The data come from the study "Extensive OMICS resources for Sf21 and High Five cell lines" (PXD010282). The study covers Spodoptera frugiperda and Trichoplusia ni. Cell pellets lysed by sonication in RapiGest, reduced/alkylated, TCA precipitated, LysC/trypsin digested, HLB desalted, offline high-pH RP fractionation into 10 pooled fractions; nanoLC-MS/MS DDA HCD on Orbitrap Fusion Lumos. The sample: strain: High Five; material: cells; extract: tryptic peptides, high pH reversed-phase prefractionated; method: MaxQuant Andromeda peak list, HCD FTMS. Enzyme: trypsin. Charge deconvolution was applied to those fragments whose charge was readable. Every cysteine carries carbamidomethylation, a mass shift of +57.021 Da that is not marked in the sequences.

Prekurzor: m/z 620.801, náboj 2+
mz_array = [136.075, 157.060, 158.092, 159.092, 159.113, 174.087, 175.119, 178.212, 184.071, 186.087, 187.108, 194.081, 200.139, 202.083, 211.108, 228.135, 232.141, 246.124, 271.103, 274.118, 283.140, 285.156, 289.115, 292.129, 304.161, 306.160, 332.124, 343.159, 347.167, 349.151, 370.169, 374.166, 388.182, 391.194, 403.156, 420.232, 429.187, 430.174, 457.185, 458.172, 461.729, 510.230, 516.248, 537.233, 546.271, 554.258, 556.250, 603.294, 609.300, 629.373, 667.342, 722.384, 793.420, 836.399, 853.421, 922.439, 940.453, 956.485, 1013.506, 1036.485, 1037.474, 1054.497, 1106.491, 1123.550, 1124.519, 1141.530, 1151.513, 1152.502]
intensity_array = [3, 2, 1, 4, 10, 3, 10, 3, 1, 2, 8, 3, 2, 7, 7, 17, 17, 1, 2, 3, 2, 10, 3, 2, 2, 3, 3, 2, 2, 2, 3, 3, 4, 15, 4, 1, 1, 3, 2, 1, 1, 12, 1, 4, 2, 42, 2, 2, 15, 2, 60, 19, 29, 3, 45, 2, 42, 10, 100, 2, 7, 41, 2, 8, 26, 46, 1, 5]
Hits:
* VSNSWLYSER (confidence 0.99)
Formula: C55H81N15O18 | Calculated monoisotopic mass: 1239.5884 Da | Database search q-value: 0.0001 | Protein match: 5'-3' exoribonuclease 1 (LOC113502334, A0A7E5WHN5) | Organism: Trichoplusia ni | Neutral mass: 1239.587 Da
Fragment matches:
imm. Y 136.08
y1-NH3 158.09
imm. W 159.09
a2 159.11
internal SN-CO 174.09
y1 175.12
internal SN-H2O 184.07
b2 187.11
internal SN 202.08
internal SW-CO 246.12
internal SNS-H2O 271.10
internal SW 274.12
b3-H2O 283.14
internal SNS 289.12
y2 304.16
b4-H2O 370.17
y3-NH3 374.17
b4 388.18
y3 391.19
y7-H2O(2+) 461.73
y4-NH3 537.23
y4 554.26
b5-H2O 556.25
y5 667.34
y6-NH3 836.40
y6 853.42
y7-H2O 922.44
y7 940.45
y8-H2O 1036.49
y8-NH3 1037.47
y8 1054.50
y9 1141.53